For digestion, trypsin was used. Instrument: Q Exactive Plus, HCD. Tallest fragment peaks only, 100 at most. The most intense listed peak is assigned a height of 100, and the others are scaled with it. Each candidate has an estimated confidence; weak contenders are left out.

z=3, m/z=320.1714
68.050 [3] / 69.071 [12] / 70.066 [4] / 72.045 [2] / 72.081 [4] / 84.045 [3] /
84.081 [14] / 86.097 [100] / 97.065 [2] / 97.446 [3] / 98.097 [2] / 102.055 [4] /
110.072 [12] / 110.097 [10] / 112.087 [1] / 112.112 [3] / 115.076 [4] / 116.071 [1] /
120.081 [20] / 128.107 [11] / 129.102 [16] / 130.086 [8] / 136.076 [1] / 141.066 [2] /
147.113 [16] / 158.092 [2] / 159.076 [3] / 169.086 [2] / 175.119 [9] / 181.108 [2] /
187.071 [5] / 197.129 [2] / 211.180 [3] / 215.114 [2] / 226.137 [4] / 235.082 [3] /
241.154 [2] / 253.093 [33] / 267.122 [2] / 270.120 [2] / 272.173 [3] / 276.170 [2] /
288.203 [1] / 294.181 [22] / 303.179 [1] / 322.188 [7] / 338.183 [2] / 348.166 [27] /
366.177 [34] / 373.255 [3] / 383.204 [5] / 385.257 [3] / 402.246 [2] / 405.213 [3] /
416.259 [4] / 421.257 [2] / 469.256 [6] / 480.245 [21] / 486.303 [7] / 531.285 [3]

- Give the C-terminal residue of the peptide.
  The residue is lysine (K).

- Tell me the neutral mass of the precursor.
  The neutral mass is 957.492 Da, from (m/z − 1.00728) × 3.

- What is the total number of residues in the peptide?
  Residues: 8.

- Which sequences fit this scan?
  HDIIGEFK [0.99]

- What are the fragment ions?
  84.045,immonium E-H2O
84.081,immonium K-NH3
86.097,immonium L/I
102.055,immonium E
110.072,immonium H
120.081,immonium F
129.102,y1-H2O
130.086,y1-NH3
147.113,y1
159.076,int(GE-CO)
187.071,int(GE)
235.082,b2-H2O
253.093,b2
276.170,y2-H2O
294.181,y2
338.183,a3
348.166,b3-H2O
366.177,b3
405.213,y3-H2O
480.245,y4

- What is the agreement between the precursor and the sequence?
  The deviation from the calculated m/z of 320.1713 is +0.4 ppm.

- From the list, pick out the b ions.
  b2 and b3.

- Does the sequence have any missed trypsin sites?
  Missed sites: 0.